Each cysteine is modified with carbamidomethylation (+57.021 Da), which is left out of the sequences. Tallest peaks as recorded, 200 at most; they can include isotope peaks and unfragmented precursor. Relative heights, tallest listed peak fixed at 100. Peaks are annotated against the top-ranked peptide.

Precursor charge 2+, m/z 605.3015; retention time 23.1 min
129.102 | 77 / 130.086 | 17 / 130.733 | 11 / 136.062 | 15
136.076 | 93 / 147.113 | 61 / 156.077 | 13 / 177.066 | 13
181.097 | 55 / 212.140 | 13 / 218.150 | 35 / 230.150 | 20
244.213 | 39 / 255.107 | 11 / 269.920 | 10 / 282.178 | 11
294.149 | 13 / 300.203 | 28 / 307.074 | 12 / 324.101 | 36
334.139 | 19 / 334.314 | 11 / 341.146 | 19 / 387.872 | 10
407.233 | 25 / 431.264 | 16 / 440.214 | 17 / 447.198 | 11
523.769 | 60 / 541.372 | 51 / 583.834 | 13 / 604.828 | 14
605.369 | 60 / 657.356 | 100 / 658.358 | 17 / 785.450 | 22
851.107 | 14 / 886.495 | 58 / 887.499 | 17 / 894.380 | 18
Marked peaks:
| m/z | ion |
|---|---|
| 657.356 | y6 |
| 136.076 | immonium Y |
| 129.102 | y1-18 |
| 147.113 | y1 |
| 523.769 | y9^2 |
| 886.495 | y8 |
| 324.101 | b2 |
| 218.150 | y2 |
| 785.450 | y7 |
| 230.150 | internal TK |
| 341.146 | internal PEN |
| 440.214 | internal PENV |
| 887.499 | y8 M+1 |
| 658.358 | y6 M+1 |
| 130.086 | y1-17 |
| 431.264 | y4 |
| 212.140 | internal TK-18 |
| 447.198 | b7^2 |
Candidates:
  YCTKPENVAK - near certain
Modifications: only the fixed ones | Calculated monoisotopic mass: 1208.5860 Da | Mass error: +2.1 ppm | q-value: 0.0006 | Protein match: 60S ribosomal protein L17, putative (EHI_008620, C4M0M6) | Species: Entamoeba histolytica | Residues the ladder does not order: P5-E6

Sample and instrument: The biological source of the sample is Entamoeba histolytica HM-1:IMSS. DSP crosslinking, anti-HA agarose immunoprecipitation, HA-peptide elution; SP3 cleanup, reduction/alkylation, on-bead trypsin digestion; nanoLC C18 reverse-phase, Orbitrap Fusion Lumos DDA with HCD; Mascot/Scaffold search. Sample details: strain: HM-1:IMSS; material: trophozoites; genotype: empty vector (pEhEx-HA mock); treatment: DSP crosslinking; medium: BIS medium; extract: anti-HA co-immunoprecipitation eluate. Protein cleavage by trypsin. Analysis was carried out on Orbitrap Fusion Lumos.